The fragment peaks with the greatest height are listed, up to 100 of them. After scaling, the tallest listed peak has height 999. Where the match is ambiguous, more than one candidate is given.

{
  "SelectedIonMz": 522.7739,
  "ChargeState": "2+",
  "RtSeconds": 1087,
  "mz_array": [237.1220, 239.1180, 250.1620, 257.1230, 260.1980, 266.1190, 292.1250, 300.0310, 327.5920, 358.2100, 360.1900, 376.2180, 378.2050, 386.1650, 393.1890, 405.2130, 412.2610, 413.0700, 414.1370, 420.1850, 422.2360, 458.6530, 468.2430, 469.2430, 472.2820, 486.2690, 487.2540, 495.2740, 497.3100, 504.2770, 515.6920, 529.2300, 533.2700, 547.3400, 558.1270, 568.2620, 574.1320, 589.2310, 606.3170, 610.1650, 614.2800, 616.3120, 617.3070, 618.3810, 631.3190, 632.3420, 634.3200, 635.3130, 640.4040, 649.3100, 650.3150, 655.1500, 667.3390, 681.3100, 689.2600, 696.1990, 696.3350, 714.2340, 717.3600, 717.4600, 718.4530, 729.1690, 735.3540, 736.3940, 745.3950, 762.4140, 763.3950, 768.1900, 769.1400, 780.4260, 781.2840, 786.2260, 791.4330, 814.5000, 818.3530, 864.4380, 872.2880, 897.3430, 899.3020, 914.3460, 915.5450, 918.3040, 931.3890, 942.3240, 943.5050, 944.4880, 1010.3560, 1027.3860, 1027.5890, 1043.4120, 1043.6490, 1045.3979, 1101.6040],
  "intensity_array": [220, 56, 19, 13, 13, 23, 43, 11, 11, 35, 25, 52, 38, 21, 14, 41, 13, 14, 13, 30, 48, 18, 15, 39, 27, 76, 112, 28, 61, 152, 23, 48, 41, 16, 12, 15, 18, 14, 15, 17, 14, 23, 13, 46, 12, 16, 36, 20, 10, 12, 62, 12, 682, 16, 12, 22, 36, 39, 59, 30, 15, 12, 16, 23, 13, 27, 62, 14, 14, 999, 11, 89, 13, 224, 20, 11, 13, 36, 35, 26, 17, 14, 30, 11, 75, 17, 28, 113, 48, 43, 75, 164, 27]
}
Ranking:
1. TYLYQQTK (confidence 0.99)
Precursor mass error: +4.3 ppm
Share of listed intensity explained: 55%
Cleavages seen: 5 of 7
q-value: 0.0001
Observed mass: 1043.533 Da
Order not fixed by the main ion series: Q6-K8
Interpreted peaks:
237.12	a2
257.12	int. QQ
358.21	y3-18
360.19	b3-18
376.22	y3
378.21	b3
405.21	int. LYQ
420.19	int. YQQ
486.27	y4-18
487.25	y4-17
504.28	y4
533.27	int. LYQQ
650.32	y5-17
667.34	y5
762.41	y6-18
763.40	y6-17
780.43	y6
943.51	y7
Likely also present: KTPVAVSTIK, charge 2, m/z 522.32; its peaks: y2 260.20, b5 497.31, y6 618.38, y8 814.50, y9 915.55

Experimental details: The sample is from Flavobacterium johnsoniae. The protease used was trypsin. Data were collected on timsTOF Pro.